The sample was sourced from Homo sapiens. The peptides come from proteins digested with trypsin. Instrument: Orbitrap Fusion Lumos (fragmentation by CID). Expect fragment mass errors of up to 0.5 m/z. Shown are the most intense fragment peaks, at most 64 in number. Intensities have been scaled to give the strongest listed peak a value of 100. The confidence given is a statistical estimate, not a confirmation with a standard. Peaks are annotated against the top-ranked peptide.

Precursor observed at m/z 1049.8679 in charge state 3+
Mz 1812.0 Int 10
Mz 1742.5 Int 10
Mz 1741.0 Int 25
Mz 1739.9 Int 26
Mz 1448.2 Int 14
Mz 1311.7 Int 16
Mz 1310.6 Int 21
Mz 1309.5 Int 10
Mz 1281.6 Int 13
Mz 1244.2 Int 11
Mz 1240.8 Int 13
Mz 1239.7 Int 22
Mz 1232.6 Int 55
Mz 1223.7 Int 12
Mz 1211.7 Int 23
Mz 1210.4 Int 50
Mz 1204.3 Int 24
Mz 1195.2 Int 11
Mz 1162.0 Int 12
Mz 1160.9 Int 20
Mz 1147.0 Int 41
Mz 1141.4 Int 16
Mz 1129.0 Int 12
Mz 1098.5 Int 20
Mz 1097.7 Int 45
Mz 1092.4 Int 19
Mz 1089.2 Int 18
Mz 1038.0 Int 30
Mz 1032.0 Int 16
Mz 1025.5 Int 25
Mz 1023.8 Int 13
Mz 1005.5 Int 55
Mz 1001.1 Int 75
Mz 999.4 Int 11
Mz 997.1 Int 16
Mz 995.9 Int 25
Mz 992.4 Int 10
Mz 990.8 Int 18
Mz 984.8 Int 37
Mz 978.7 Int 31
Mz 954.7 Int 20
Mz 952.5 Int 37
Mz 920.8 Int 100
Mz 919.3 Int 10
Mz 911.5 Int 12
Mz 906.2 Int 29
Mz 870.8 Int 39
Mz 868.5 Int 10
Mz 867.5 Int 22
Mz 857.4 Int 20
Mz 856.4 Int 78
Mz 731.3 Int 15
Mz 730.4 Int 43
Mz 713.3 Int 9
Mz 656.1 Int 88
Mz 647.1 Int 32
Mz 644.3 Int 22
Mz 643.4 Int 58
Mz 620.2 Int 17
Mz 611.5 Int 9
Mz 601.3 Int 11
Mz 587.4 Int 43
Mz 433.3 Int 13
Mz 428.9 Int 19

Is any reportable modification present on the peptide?
Yes, it bears a TMT 6/10/11-plex tag on the N-terminus, a TMT 6/10/11-plex tag on K1, phosphorylation on S8 and a TMT 6/10/11-plex tag on K23.

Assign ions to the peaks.
433.3 is y2 | 643.4 is y4 | 730.4 is y5 | 867.5 is y6 | 1239.7 is y9 | 620.2 is y9(2+) | 1310.6 is y10 | 656.1 is y10(2+) | 920.8 is y15(2+) | 1147.0 is y19(2+) | 1232.6 is y21(2+) | 587.4 is b1 | 856.4 is b4 | 428.9 is b4(2+) | 1097.7 is y19-98(2+) | 1195.2 is y20-18(2+) | 1223.7 is y21-18(2+) | 1025.5 is b6-17 | 1739.9 is b13-98 | 870.8 is b13-98(2+) | 1092.4 is b17-98(2+) | 1160.9 is b18-98(2+) | 1244.2 is b19-18(2+) | 1309.5 is b21-98(2+) | 906.2 is b14-98(2+) or b21(3+) | 954.7 is b15-98(2+) or b14(2+) | 1141.4 is b17(2+) or b7 | 1204.3 is y20(2+) or b19-98(2+) | 644.3 is y4+i | 731.3 is y5+i | 857.4 is b4+i | 868.5 is y6+i | 1240.8 is y9+i | 1311.7 is y10+i | 1741.0 is b13-98+i

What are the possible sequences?
(tmt)-K(tmt)PGDGEVS(ph)PSTEDAPFQHSPLGK(tmt) [strong]; or (tmt)-K(tmt)PGDGEVSPS(ph)TEDAPFQHSPLGK(tmt) [very weak]

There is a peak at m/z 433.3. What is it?
The peak at m/z 433.3 comes from y2, that is, the last 2 residues (GK), charge 1+.

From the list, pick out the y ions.
y2, y4, y5, y6, y9, y10, y15, y19 and y21.